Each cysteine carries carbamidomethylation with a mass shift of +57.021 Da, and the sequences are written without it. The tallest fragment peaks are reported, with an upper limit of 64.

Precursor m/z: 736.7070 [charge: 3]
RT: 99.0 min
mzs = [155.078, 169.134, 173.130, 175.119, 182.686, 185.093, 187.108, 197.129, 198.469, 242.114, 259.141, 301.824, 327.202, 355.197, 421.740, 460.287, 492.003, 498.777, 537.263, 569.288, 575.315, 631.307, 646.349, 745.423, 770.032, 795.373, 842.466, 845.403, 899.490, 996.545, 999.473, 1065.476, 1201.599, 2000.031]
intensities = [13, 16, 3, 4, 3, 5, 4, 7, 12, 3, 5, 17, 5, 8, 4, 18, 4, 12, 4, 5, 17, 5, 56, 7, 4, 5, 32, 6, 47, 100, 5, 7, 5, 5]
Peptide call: VDPSGLFEYGFPGPVADLATR, probability 0.99
Modified residues: none; Chemical formula: C102H150N24O31; Precursor error: +4.2 ppm; Intensity explained: 82%; Protein match: Endonuclease (SMACR_00121, A0A8S8ZVN5); Protein's organism: Sordaria macrospora; Measured neutral mass: 2207.099 Da; Specificity: one end was not made by the enzyme
Assigned peaks:
ion	m/z
PV-CO internal	169.134
y(1)	175.119
PS internal	185.093
a(2)	187.108
PV internal	197.129
PSG internal	242.114
y(2)-NH3	259.141
PSGL internal	355.197
y(8) 2+	421.740
y(4)	460.287
y(10) 2+	498.777
PGPVAD internal	537.263
b(6)	569.288
y(5)	575.315
PSGLFE internal	631.307
y(6)	646.349
y(7)	745.423
y(8)	842.466
b(8)	845.403
y(9)	899.490
y(10)	996.545
b(10)	1065.476

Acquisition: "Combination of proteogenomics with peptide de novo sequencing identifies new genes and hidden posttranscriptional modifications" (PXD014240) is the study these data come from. Species: Sordaria macrospora. Sample details: strain: R19027 (wild type); genotype: wild type; genome: PRJNA391581; material: mycelium; time: 7 days; medium: BMM liquid medium; method: trypsin digestion, pH 8. Peptides were generated by digestion with trypsin.